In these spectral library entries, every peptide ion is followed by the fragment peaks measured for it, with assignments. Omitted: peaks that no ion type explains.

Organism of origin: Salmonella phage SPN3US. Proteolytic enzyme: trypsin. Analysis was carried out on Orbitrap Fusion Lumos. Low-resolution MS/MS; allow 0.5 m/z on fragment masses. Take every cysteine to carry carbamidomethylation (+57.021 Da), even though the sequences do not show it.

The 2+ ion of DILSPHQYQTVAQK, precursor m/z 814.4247
110.2 = 90 = H immonium
147.2 = 407 = y1
201.2 = 999 = a2
229.0 = 726 = b2
257.2 = 199 = y2-H2O
275.2 = 222 = y2
328.3 = 84 = y3-H2O
342.3 = 310 = b3
346.2 = 411 = y3
411.2 = 90 = b4-H2O
429.3 = 183 = b4
445.3 = 129 = y4
474.3 = 716 = y8-H2O++
546.4 = 138 = y5
552.2 = 343 = y9++
592.5 = 100 = b10++
600.7 = 414 = y10++
643.9 = 128 = y11++
663.4 = 98 = b6
837.4 = 201 = y7
965.5 = 128 = y8
1166.6 = 102 = b10-NH3
P(correct): 99%

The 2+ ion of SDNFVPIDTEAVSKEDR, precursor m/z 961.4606
120.2 = 102 = F immonium
175.1 = 447 = y1 or a2
203.2 = 178 = b2
289.2 = 139 = a3
317.1 = 817 = b3
401.3 = 295 = y3-H2O
419.2 = 302 = y3
436.2 = 804 = a4
446.2 = 117 = b4-H2O
464.3 = 999 = b4
518.2 = 401 = y9++
535.3 = 195 = a5
545.3 = 401 = b5-H2O
563.4 = 277 = b5
634.4 = 135 = y5
680.4 = 460 = y12++
733.5 = 110 = y6
804.5 = 207 = y7
933.6 = 124 = y8
1034.6 = 390 = y9
1035.5 = 102 = y9 isotope
1149.6 = 163 = y10
1359.7 = 870 = y12
1360.6 = 169 = y12 isotope
P(correct): 99%

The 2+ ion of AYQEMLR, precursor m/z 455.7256
104.1 = 32 = M immonium
136.1 = 979 = Y immonium
175.2 = 211 = y1
207.1 = 902 = a2
235.1 = 124 = b2
271.2 = 62 = y2-NH3
288.3 = 142 = y2
329.8 = 253 = y5-H2O++
363.2 = 24 = b3
419.3 = 231 = y3
530.3 = 52 = y4-H2O
548.3 = 513 = y4
549.3 = 31 = y4 isotope
658.4 = 106 = y5-H2O
659.4 = 348 = y5-NH3
660.5 = 23 = y5-NH3 isotope
676.4 = 999 = y5
677.5 = 70 = y5 isotope
839.4 = 67 = y6
P(correct): 99%